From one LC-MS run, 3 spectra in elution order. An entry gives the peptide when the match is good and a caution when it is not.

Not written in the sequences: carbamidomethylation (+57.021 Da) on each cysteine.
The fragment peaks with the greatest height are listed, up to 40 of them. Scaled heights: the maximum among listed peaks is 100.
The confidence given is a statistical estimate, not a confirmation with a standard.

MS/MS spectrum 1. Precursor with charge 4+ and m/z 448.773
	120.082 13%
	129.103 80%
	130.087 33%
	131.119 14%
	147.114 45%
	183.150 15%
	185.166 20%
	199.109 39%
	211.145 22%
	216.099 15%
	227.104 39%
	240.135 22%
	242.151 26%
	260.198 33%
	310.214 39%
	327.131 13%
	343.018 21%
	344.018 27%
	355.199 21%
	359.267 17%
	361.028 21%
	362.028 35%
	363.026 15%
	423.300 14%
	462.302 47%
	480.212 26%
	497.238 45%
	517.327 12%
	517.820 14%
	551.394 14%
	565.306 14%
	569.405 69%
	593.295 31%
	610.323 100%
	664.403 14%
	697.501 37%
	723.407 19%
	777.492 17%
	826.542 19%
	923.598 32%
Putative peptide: LDTQGLLQPEKPIVLK (fairly confident, 90%)
Explained intensity: 72%
Backbone bonds with an ion: 7 of 15
Species: Homo sapiens
Measured neutral mass: 1791.063 Da
Ion assignments: 129.10: y1-H2O | 130.09: y1-NH3 | 147.11: y1 | 183.15: internal PI-CO | 199.11: internal PE-CO | 211.15: internal PI | 227.10: internal PE | 242.15: internal LQ | 260.20: y2 | 310.21: internal PIV | 355.20: internal PEK | 359.27: y3 | 423.30: internal PIVL | 462.30: y8^2 | 497.24: b5-H2O | 517.33: y9-H2O^2 | 517.82: y9-NH3^2 | 569.41: y5 | 610.32: b6-H2O | 664.40: internal PEKPIV | 697.50: y6 | 723.41: b7-H2O | 826.54: y7 | 923.60: y8

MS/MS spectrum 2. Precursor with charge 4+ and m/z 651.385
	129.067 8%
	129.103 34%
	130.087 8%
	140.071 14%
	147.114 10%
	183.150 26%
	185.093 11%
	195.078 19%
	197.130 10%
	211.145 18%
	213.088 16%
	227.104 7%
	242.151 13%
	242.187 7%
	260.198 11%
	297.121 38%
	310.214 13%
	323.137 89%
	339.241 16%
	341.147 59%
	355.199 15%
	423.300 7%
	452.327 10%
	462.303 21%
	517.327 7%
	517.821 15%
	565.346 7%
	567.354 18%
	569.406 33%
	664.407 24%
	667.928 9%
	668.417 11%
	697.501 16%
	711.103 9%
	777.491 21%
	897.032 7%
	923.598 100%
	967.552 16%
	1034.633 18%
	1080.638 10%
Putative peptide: ETQIPLKLDTQ(+0.98)GLLQPEKPIVLK (leaning, 65%); or ETQIPLKLDTQGLLQ(+0.98)PEKPIVLK (doubtful, 25%)
Species: Homo sapiens
Measured neutral mass: 2601.511 Da
Ion assignments for the first candidate: 129.10: y1-H2O | 130.09: y1-NH3 | 147.11: y1 | 183.15: internal IP-CO | 211.15: internal IP | 213.09: b2-H2O | 227.10: internal PE | 242.15: internal QI | 242.19: y2-H2O | 260.20: y2 | 310.21: internal PIV | 339.24: internal PLK | 341.15: b3-H2O | 355.20: internal PEK | 423.30: internal PIVL | 452.33: internal IPLK | 462.30: y8^2 | 517.33: y9-H2O^2 | 517.82: y9-NH3^2 | 567.35: internal PLKLD | 569.41: y5 | 664.41: internal PEKPIV | 667.93: y12^2 | 697.50: y6 | 711.10: y19^3 | 897.03: y16^2 | 923.60: y8 | 1034.63: y9-NH3

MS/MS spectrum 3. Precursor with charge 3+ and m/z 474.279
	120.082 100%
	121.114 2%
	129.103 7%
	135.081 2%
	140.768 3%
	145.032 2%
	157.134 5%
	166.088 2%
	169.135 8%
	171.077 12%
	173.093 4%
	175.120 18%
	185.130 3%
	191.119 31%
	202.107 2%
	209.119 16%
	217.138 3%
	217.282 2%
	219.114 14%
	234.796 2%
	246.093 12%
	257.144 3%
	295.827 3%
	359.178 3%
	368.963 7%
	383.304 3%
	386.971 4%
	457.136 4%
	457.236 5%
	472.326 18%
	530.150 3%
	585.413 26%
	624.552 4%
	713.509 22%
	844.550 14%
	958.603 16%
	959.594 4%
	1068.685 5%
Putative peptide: FALMNMKLALIR (confident, 99%)
Explained intensity: 67%
Backbone bonds with an ion: 6 of 11
Measured neutral mass: 1419.815 Da
Ion assignments: 120.08: imm(F) | 157.13: internal AL-CO | 175.12: y1 | 185.13: internal AL | 191.12: a2 | 219.11: b2 | 246.09: internal MN | 359.18: internal LMN | 472.33: y4 | 585.41: y5 | 713.51: y6 | 844.55: y7

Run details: Sample source (organism): Homo sapiens. Peptides were generated by digestion with trypsin. The fragmentation method was HCD.